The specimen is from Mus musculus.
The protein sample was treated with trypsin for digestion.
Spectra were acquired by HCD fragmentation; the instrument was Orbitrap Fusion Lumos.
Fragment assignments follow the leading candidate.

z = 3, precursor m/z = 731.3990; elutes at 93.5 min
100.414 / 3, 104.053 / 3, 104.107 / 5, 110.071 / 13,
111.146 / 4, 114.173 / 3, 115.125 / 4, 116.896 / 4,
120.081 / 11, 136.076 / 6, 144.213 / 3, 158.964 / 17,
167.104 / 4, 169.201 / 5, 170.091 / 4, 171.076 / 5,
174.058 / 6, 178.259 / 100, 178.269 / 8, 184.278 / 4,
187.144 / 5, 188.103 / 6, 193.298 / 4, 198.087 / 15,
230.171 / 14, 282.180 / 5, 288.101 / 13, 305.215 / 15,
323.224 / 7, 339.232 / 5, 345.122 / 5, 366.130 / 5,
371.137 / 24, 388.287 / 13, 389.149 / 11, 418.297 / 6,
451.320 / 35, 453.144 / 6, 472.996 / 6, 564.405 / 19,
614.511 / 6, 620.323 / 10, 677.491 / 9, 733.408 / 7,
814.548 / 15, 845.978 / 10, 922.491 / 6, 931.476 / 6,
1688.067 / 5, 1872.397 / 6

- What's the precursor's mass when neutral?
  2191.175 Da, the result of (m/z minus 1.00728) times 3.

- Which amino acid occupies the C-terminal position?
  Lysine [K].

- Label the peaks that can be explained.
  104.05 imm(M)
110.07 imm(H)
120.08 imm(F)
174.06 b1
288.10 b2
305.22 intact tag
371.14 b3-H2O
389.15 b3
451.32 y1
564.41 y2
677.49 y3
814.55 y4
845.98 y13(2+)

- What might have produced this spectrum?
  [+42.0106]-MNTLSEGNGTFAIHLLK[+304.2071]
Confidence: 0.99
Other possibilities: none

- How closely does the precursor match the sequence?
  Error in ppm: +5.5 (calculated m/z 731.3950).

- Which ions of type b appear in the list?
  b1, b2 and b3.

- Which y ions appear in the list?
  y1, y2, y3, y4 and y13.